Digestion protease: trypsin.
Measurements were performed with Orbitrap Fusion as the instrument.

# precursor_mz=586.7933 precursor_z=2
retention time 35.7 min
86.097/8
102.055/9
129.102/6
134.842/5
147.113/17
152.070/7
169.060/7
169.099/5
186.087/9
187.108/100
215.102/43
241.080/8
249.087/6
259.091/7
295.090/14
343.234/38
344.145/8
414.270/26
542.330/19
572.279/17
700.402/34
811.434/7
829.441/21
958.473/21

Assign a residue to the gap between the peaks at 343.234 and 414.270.
That is a gap of 71.036, so it matches alanine (A) (residue mass 71.037).

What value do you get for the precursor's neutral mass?
1171.572 Da; that is (m/z − 1.00728) times 2.

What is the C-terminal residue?
Lysine (K).

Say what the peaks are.
ion	m/z
a2	187.108
b2	215.102
y3	343.234
y8	700.402
y4	414.270
y9	829.441
y6	542.330
y1	147.113
immonium E	102.055
EE-H2O internal	241.080
b3	344.145
y9-H2O	811.434
EE internal	259.091
y1-H2O	129.102
AP internal	169.099

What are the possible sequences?
DVEEGTGAAPVK
Confidence: 99%

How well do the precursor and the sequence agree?
theoretical_mz=586.7933; error=0.0 ppm.

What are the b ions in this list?
b2 and b3.

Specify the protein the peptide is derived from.
peptidylprolyl isomerase (CHLRE_16g675550v5, A0A2K3CVF0), residues 90 to 101.